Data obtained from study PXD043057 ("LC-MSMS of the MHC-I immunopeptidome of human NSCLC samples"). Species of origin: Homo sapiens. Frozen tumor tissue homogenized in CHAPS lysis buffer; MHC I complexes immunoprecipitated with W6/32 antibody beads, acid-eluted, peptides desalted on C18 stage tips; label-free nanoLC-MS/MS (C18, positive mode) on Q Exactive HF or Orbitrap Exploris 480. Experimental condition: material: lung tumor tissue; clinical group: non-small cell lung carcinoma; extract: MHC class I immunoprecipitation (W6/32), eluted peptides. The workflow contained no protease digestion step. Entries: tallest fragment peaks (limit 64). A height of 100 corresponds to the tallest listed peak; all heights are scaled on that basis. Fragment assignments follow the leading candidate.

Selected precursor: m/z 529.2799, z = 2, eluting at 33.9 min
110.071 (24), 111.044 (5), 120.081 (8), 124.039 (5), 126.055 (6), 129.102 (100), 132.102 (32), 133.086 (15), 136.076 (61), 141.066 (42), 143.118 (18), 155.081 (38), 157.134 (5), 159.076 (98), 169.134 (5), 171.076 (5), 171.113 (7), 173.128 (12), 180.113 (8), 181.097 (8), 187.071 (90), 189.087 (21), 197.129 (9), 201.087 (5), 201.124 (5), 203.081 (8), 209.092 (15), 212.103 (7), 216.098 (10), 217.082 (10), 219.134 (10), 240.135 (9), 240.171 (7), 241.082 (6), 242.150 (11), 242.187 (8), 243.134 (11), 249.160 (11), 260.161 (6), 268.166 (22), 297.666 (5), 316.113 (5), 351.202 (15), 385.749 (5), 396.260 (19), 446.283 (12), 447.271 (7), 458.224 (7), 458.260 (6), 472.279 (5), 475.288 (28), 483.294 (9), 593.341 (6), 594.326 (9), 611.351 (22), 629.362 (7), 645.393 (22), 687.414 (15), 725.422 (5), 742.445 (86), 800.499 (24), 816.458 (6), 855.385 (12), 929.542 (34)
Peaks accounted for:
mz,ion
132.102,y1 +L
260.161,y2 +Q
475.288,y4 +KS
645.393,y6 +GI
742.445,y7 +P
187.071,b2 +GE
316.113,b3 +E
242.150,y2-H2O
243.134,y2-NH3
458.260,y4-NH3
725.422,y7-NH3
159.076,a2
268.166,int PGI
396.260,int PGIK
483.294,int PGIKS
611.351,int PGIKSQ
Suggested sequence: GEEPGIKSQL
Estimated confidence: 99%
Also possible: none found
Mods: none
Bonds covered: 6 of 9
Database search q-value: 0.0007
Organism: Homo sapiens
Observed mass: 1056.545 Da
Stretches of unproven order: G1-E2, G5-I6, K7-S8